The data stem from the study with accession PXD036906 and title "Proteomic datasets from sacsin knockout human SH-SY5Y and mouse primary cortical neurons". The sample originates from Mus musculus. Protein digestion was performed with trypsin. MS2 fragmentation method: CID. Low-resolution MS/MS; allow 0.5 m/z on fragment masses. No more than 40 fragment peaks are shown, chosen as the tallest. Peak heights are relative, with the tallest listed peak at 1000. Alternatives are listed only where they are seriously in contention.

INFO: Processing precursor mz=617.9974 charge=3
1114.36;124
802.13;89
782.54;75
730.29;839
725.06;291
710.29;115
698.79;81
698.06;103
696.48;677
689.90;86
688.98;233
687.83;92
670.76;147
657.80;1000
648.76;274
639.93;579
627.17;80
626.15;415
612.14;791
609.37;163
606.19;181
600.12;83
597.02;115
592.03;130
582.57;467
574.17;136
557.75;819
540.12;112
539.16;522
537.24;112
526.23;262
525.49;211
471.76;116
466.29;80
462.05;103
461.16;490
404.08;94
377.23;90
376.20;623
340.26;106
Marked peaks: 340.26 is b4++ | 404.08 is y3 | 461.16 is y4 | 462.05 is y4 isotope | 466.29 is y8++ | 526.23 is b7++ | 574.17 is y5 | 582.57 is b8++ | 612.14 is p-H2O+++ | 639.93 is b9++ | 688.98 is y6 | 689.90 is y6 isotope | 696.48 is b10++ | 725.06 is b11++ | 782.54 is b12++ | 802.13 is y7
Proposed peptides:
#1 [TMT6plex]-HLQALEELDLGDNR (0.99)
Modified residues: a TMT 6/10/11-plex tag on the N-terminus
Calculated monoisotopic mass: 1850.9689 Da
Precursor mass error: +0.8 ppm
Bond coverage: 8 of 13
From protein: Reticulon-4 receptor-like 2 (Rtn4rl2, Q7M6Z0)
Observed mass: 1850.970 Da